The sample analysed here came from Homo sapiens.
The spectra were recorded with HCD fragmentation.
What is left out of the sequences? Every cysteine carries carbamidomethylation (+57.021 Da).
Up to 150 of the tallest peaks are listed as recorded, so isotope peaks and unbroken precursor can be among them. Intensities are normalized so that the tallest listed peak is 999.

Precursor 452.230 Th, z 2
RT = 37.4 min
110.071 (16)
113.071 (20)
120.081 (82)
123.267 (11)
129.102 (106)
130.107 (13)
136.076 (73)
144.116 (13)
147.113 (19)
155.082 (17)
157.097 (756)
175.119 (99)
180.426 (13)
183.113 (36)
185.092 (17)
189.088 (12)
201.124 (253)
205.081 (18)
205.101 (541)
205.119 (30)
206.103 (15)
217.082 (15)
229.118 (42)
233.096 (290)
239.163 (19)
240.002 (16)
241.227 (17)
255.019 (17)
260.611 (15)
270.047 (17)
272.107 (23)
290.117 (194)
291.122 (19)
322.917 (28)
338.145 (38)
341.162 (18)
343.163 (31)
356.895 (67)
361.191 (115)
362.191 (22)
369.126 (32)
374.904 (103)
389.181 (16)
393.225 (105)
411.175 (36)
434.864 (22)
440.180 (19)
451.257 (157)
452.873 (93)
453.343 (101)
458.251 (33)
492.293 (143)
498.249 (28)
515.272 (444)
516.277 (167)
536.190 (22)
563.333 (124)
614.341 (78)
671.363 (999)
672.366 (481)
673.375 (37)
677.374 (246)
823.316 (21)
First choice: TMGVGPWR (confident)
Intensity explained: 68%
Cleavages seen: 5 of 7
Organism: Homo sapiens
Order taken from the database: T1-M2, P6-W7
Peak labels: y1 175.119 | y3 458.251 | y4 515.272 | y5 614.341 | y6 671.363 | b2 233.096 | b3 290.117 | b4 389.181 | y4-NH3 498.249 | b3-H2O 272.107 | a2 205.101 | a4 361.191 | GV-CO internal 129.102 | GP internal 155.082 | GV internal 157.097 | GPW internal 341.162 | GV-CO internal M+1 130.107 | a2 M+1 206.103 | b3 M+1 291.122 | a4 M+1 362.191 | y4 M+1 516.277 | y6 M+1 672.366 | y6 M+2 673.375